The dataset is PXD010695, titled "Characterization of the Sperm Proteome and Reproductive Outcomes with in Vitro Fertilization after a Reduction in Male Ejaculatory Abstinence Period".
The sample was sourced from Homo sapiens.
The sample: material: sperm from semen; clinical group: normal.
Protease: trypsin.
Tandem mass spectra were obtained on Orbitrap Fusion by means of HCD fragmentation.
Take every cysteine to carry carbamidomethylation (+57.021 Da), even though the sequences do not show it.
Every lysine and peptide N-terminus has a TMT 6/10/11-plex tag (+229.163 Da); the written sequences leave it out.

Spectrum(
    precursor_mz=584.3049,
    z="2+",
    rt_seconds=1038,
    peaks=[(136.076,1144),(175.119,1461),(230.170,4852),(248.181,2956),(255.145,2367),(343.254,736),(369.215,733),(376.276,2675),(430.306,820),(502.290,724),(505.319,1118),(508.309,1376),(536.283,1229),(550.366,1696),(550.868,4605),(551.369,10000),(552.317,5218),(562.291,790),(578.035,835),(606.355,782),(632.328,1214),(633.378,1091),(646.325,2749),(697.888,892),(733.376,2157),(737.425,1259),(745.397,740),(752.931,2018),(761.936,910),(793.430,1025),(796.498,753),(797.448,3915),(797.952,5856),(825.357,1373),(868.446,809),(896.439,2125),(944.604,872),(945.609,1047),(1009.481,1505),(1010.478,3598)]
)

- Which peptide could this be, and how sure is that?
  ICETYPR
Match probability: 0.99
Lower-ranked matches: -

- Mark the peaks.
  * 230.170 = whole tag
* 255.145 = y2-NH3
* 733.376 = b4
* 896.439 = b5
* 175.119 = y1
* 825.357 = y6
* 536.283 = y4
* 632.328 = b3
* 136.076 = imm(Y)
* 868.446 = a5
* 343.254 = b1

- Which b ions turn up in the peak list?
  b1, b3, b4 and b5.

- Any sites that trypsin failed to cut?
  Zero missed sites.